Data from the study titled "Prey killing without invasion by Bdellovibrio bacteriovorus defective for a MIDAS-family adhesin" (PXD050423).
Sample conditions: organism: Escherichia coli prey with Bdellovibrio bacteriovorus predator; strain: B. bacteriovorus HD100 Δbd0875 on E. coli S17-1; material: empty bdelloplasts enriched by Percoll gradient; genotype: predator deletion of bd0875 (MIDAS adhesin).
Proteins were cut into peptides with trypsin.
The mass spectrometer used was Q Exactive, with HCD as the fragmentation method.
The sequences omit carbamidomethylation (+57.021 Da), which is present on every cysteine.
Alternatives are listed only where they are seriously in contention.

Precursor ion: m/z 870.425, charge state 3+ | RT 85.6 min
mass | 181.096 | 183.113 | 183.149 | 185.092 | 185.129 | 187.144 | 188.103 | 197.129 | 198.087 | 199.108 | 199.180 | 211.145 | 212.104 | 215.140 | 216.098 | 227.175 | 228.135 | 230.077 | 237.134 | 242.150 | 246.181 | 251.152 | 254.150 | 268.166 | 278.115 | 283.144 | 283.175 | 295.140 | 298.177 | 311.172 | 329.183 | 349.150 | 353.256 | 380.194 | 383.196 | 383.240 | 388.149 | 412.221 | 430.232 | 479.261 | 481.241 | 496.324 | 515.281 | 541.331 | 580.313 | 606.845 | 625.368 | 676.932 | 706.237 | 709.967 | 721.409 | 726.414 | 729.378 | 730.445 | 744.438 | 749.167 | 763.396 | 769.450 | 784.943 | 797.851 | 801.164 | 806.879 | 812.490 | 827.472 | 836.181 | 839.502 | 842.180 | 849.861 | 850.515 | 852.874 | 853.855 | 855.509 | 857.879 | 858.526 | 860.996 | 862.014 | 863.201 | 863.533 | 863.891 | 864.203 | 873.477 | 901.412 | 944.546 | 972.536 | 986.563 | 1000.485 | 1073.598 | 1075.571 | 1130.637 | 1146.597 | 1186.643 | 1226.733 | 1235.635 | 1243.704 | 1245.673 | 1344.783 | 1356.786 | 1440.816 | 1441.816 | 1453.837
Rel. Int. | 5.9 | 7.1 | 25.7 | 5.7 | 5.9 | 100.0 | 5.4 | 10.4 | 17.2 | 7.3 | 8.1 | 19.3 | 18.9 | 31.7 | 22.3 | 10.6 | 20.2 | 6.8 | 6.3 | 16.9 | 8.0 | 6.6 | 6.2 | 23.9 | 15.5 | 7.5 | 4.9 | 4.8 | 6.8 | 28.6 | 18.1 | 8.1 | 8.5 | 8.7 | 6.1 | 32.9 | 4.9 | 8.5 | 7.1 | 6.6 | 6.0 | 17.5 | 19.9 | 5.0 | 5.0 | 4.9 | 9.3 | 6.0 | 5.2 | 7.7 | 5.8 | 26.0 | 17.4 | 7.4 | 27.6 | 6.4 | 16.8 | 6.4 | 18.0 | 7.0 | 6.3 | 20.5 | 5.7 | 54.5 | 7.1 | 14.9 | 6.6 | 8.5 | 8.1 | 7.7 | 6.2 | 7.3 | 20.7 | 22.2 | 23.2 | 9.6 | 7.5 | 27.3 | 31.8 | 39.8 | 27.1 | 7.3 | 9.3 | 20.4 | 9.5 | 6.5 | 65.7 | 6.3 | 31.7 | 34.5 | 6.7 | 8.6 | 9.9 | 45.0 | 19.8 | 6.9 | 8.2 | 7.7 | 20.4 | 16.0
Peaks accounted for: 187.144 [a2], 197.129 [b2-H2O], 215.140 [b2], 246.181 [y2], 311.172 [b3-H2O], 329.183 [b3], 380.194 [int(ELH)], 383.240 [y3], 388.149 [int(NDTG)], 412.221 [b4-H2O], 430.232 [b4], 479.261 [int(ELHV)], 481.241 [int(TELH)], 496.324 [y4], 625.368 [y5], 726.414 [y6], 839.502 [y7], 986.563 [y8], 1146.597 [y9], 1245.673 [y10]
Candidate peptides:
1. TINTLNDTGSM[+15.9949]EAVCFLTELHVK	very high
Elemental formula: C111H181N29O39S2
Explained intensity: 27%
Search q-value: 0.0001
Measured neutral mass: 2608.253 Da